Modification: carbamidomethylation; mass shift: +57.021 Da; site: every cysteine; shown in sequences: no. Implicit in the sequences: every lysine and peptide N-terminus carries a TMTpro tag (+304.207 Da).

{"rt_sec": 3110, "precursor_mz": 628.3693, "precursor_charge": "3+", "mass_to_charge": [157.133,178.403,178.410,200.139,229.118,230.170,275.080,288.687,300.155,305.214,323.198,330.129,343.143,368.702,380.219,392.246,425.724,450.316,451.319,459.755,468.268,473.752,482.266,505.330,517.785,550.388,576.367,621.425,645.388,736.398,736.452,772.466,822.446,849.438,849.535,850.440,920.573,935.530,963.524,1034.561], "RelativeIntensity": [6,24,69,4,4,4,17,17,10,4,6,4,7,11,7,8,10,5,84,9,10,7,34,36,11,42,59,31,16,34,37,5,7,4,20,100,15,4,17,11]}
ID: SLACNIALDAVK [almost certain, 99%]
Modifications: only the fixed ones
Precursor mass error: +0.9 ppm
Explained intensity: 67%
Cleavages seen: 11 of 11
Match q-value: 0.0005
Stretches of unproven order: none
Labelled peaks:
- y(1), 451.319
- y(2), 550.388
- y(3), 621.425
- y(4), 736.452
- y(5), 849.535
- y(6), 920.573
- b(1), 392.246
- b(2), 505.330
- b(3), 576.367
- b(4), 736.398
- b(5), 850.440
- b(6), 963.524
- b(7), 1034.561
- a(5), 822.446
- a(6), 935.530
- int. LD, 229.118
- int. CN, 275.080
- int. ALD, 300.155
- whole tag, 305.214

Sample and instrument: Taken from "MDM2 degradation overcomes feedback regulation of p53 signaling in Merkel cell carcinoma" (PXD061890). Sampled organism(s): Homo sapiens. The protease here was trypsin. Instrument: Orbitrap Fusion Lumos (fragmentation by HCD).